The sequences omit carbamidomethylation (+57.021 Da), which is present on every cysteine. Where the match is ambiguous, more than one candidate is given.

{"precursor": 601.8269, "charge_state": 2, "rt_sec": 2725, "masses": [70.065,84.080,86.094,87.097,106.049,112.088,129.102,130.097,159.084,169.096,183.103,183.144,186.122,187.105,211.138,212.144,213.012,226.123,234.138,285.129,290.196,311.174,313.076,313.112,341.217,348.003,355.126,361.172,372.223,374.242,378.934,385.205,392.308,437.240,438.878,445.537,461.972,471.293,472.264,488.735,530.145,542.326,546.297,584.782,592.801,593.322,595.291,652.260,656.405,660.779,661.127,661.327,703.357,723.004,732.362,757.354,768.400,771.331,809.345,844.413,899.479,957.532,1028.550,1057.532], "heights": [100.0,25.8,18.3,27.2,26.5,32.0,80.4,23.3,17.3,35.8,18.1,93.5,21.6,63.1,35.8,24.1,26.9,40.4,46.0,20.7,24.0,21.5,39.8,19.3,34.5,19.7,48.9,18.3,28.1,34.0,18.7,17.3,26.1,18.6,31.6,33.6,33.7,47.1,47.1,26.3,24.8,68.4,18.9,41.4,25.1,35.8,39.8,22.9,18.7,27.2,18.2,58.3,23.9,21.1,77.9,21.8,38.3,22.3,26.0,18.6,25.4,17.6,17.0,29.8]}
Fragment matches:
| m/z | ion |
|---|---|
| 70.065 | imm. P |
| 129.102 | y1-H2O |
| 732.362 | b6 |
| 542.326 | y5 |
| 661.327 | b5 |
| 471.293 | y4 |
| 374.242 | y3 |
| 112.088 | imm. R-NH3 |
| 84.080 | imm. K-NH3 |
| 899.479 | y8 |
| 546.297 | b4 |
| 86.094 | imm. L/I |
Best candidate: RFELDAPLNK
ID confidence: strong, 90%
Alternatives: n/a
Mods: none
Elemental formula: C54H87N15O16
Matched intensity: 28%
Bonds covered: 5 of 9
Observed mass: 1201.639 Da
Order not fixed by the main ion series: R1-F2, E3-L4, L8-K10

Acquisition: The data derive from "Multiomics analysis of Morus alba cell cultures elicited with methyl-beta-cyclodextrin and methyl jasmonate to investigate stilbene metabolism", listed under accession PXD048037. The material is from Morus alba. Sample details: material: suspension culture cells; extract: total protein, phenol extraction, tryptic digest. Digestion of the proteins employed trypsin. The measurements used 6550 iFunnel Q-TOF LC/MS as the mass spectrometer and CID for fragmentation.